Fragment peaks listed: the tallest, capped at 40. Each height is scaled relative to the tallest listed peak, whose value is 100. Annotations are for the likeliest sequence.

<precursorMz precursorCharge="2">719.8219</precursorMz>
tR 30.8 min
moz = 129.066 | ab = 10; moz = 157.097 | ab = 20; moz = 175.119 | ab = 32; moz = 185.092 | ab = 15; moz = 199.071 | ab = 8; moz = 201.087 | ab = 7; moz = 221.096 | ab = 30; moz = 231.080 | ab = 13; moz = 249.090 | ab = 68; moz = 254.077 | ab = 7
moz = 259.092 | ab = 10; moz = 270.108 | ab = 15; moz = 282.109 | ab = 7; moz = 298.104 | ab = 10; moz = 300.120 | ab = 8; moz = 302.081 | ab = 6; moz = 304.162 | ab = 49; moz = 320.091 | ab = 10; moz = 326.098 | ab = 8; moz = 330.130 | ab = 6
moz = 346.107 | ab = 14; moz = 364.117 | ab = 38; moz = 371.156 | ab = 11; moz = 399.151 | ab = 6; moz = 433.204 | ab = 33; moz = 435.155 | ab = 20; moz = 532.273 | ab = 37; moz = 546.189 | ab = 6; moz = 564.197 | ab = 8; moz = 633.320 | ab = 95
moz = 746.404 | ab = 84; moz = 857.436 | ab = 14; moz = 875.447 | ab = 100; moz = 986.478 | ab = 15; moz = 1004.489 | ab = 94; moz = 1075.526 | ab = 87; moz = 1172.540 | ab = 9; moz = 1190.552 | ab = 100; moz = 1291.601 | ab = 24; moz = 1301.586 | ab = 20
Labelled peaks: 175.119 (y1); 304.162 (y2); 433.204 (y3); 532.273 (y4); 633.320 (y5); 746.404 (y6); 875.447 (y7); 1004.489 (y8); 1075.526 (y9); 1190.552 (y10); 1291.601 (y11); 249.090 (b2); 364.117 (b3); 435.155 (b4); 564.197 (b5); 857.436 (y7-H2O); 986.478 (y8-H2O); 1172.540 (y10-H2O); 185.092 (b2-CH4SO); 231.080 (b2-H2O); 300.120 (b3-CH4SO); 346.107 (b3-H2O); 371.156 (b4-CH4SO); 546.189 (b5-H2O); 221.096 (a2); 201.087 (int AE); 259.092 (int EE); 330.130 (int AEE)
Putative IDs:
1. M[+15.9949]TDAEELTVEER: 0.99
Error: -0.1 ppm
Explained intensity: 89%
Bond coverage: 11 of 11
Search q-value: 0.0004
Precursor neutral mass: 1437.629 Da

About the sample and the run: Digestion of the proteins employed trypsin. Peptides were fragmented with HCD and the spectra were recorded on Orbitrap Fusion.